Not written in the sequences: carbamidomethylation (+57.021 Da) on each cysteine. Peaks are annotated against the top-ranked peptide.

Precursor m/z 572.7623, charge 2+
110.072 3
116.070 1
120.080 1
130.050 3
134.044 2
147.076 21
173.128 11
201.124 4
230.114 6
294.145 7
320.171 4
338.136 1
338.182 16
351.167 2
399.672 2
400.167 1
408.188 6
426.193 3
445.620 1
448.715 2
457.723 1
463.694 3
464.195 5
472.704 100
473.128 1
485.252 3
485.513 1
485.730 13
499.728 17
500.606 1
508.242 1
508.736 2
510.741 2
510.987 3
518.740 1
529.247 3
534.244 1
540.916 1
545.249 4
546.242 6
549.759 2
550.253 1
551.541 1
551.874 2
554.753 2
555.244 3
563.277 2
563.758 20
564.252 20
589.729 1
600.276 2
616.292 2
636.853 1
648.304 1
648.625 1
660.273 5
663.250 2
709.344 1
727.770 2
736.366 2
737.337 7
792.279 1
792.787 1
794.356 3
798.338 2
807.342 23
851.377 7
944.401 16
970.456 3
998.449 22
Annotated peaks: y1 +Q (147.076), y2 +F (294.145), y3 +G (351.167), y4 +G (408.188), y5 +H (545.249), y6 +D (660.273), y7 +F (807.342), y8 +H (944.401), y8++ (472.704), y9++ +I (529.247), b2 +SI (201.124), b3 +H (338.182), b4 +F (485.252), b5 +D (600.276), b6 +H (737.337), b7 +G (794.356), b8 +G (851.377), b8++ (426.193), b9 +F (998.449), b9++ (499.728), y1-NH3 (130.050), y8-H2O++ (463.694), y8-NH3++ (464.195), b3-H2O (320.171), a2 (173.128), a6 (709.344), a9 (970.456), p-H2O++ (563.758), p-NH3++ (564.252), imm H (110.072), imm F (120.080)
Candidate peptides:
* SIHFDHGGFQ | 99%
Modifications: none | Explained intensity: 81% | Bonds covered: 9 of 9 | Neutral mass: 1143.510 Da

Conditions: The sample: run type: standard. Fragmentation was carried out by HCD. These are synthetic peptides, not a digest.